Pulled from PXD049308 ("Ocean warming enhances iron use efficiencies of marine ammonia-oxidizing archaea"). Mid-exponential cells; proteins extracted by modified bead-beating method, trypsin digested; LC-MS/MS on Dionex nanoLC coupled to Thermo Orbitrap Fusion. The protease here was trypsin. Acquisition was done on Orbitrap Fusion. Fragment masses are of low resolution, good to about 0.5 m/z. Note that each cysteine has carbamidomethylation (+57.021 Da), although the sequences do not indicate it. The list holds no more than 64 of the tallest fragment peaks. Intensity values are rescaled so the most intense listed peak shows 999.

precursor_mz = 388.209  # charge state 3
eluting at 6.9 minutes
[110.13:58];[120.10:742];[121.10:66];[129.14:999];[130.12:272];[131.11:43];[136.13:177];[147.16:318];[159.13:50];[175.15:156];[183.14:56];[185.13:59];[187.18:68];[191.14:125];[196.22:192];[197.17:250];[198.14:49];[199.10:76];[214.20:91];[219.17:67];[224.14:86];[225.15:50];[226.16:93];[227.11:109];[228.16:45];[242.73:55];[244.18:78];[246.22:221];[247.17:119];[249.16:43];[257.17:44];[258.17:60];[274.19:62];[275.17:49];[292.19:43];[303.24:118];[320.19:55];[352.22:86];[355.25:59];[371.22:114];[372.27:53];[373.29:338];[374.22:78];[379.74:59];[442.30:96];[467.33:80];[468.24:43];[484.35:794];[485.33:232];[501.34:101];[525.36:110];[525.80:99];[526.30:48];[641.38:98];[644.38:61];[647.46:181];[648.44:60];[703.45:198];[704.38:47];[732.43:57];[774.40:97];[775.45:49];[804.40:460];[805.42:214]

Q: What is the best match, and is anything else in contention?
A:
#1 QIFASDKPEK (confidence 99%)

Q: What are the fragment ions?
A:
- 120.10: imm(F)
- 129.14: y(1)-H2O
- 147.16: y(1)
- 214.20: a(2)
- 224.14: b(2)-H2O
- 258.17: y(2)-H2O
- 274.19: b(5)^2+
- 352.22: y(6)^2+
- 355.25: y(3)-H2O
- 371.22: b(3)-H2O
- 373.29: y(3)
- 374.22: y(3) M+1
- 442.30: b(4)-H2O
- 484.35: y(4)-NH3
- 485.33: y(4)-NH3 M+1
- 501.34: y(4)
- 644.38: b(6)-H2O
- 703.45: y(6)
- 704.38: y(6) M+1
- 774.40: y(7)
- 775.45: y(7) M+1

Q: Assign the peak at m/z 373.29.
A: The identity of the m/z 373.29 peak is y(3): the last 3 residues (PEK), charge 1+.

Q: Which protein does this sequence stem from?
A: Isoleucine--tRNA ligase (Nmar_1120, A9A4N8), residues 28 to 37.

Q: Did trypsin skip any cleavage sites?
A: Zero.

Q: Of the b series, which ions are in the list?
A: b5.